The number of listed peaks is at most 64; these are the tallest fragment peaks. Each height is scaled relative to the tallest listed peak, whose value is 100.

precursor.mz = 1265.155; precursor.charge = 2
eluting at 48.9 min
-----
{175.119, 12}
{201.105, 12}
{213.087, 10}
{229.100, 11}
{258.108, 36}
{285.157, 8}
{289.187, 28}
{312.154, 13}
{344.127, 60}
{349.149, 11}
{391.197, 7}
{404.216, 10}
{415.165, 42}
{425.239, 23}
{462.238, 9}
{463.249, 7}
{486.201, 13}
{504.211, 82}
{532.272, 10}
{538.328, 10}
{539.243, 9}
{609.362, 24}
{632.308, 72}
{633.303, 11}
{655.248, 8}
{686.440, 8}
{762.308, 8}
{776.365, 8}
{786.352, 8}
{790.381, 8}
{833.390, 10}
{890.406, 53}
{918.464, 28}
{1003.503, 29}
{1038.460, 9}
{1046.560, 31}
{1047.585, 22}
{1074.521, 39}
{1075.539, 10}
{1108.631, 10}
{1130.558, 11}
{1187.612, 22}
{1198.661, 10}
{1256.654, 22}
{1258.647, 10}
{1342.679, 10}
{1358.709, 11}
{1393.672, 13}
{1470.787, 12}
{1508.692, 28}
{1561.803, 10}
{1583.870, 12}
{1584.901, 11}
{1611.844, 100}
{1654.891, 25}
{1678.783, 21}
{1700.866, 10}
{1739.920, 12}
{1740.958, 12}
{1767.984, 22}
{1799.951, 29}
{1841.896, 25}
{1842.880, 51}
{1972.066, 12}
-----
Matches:
1. GAELANSFKPDVIIALGGGSPMDAAK	99%
Mods: none
Calculated monoisotopic mass: 2528.2945 Da
Intensity explained: 54%
Observed mass: 2528.295 Da
Fragment annotation: 289.187 [y3 +AAK] | 404.216 [y4 +D] | 632.308 [y6 +PM] | 776.365 [y8 +GS] | 833.390 [y9 +G] | 890.406 [y10 +G] | 1003.503 [y11 +L] | 1074.521 [y12 +A] | 1187.612 [y13 +I] | 1611.844 [y17] | 1739.920 [y18 +K] | 258.108 [b3 +GAE] | 790.381 [b8] | 918.464 [b9 +K] | 1130.558 [b11 +PD] | 1342.679 [b13 +VI] | 539.243 [b6-17] | 1256.654 [p-17^2+] | 285.157 [internal LGGG] | 312.154 [internal PDV] | 344.127 [internal PMD] | 349.149 [internal NSF] | 415.165 [internal PMDA] | 425.239 [internal PDVI] | 486.201 [internal PMDAA] | 538.328 [internal PDVII] | 609.362 [internal PDVIIA]

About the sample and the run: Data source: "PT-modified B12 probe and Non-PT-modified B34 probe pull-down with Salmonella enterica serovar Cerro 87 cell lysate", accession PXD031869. Taxon: Salmonella enterica subsp. enterica serovar Cerro. Experimental condition: strain: Cerro 87; material: cell lysate pull-down; medium: LB; treatment: PT-modified DNA probe B12 pull-down. Proteins were digested with trypsin. MS/MS acquired on Q Exactive.